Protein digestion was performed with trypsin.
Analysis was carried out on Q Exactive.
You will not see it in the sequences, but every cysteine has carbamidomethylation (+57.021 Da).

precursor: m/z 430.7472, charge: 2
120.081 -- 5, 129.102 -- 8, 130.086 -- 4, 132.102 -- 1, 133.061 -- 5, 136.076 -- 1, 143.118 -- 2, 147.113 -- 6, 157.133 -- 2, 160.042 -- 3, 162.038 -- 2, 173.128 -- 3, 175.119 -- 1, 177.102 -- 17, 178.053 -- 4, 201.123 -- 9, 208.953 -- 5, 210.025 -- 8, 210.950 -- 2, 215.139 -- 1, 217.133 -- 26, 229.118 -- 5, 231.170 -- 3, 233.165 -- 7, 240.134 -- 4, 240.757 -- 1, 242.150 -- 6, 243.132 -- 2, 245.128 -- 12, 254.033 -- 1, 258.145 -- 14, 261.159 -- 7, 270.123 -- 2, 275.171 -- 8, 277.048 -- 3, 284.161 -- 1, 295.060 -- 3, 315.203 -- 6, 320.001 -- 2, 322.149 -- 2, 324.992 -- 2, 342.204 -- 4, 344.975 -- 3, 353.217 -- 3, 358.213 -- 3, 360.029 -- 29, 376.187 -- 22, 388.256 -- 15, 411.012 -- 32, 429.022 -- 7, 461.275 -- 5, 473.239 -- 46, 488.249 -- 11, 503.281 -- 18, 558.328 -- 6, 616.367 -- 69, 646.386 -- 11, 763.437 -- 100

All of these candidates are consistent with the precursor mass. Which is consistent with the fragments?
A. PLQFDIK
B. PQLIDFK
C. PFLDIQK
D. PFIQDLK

C

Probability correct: 0.99
Peak assignments:
- 147.113: y_1+
- 275.171: y_2+
- 388.256: y_3+
- 503.281: y_4+
- 616.367: y_5+
- 763.437: y_6+
- 245.128: b_2+
- 358.213: b_3+
- 473.239: b_4+
- 129.102: y_1-H2O+
- 130.086: y_1-NH3+
- 258.145: y_2-NH3+
- 217.133: a_2+
- 201.123: LD-CO internal
- 229.118: LD internal
- 233.165: FL-CO internal
- 242.150: IQ internal
- 261.159: FL internal
- 342.204: LDI internal
- 376.187: FLD internal
- 120.081: immonium F